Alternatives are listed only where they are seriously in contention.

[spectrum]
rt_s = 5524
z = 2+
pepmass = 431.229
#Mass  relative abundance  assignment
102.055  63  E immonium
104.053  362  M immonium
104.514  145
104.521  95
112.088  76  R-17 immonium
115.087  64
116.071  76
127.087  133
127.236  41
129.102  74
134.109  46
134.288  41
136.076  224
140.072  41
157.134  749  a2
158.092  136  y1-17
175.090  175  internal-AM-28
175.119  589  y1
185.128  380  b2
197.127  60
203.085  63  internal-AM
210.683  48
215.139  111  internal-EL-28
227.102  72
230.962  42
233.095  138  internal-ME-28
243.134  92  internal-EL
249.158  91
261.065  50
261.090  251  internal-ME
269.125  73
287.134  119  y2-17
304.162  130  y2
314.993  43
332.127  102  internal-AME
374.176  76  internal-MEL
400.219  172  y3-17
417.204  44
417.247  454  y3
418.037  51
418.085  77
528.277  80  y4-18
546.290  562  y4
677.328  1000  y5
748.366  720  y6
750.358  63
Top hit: LAMELER
Confidence: confident, 99%
Molecular formula: C36H64N10O12S
Theoretical neutral mass: 860.4426 Da
Cleavages seen: 6 of 6
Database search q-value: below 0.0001
Order not shown by the fragments: none

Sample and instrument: Source species: Bordetella bronchiseptica. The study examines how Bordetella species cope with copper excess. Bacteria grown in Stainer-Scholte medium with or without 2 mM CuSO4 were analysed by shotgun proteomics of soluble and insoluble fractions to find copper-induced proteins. Recorded for this sample: material: cells; medium: Stainer-Scholte medium. Peptides were produced with trypsin as the protease. The instrument in this experiment was Q Exactive.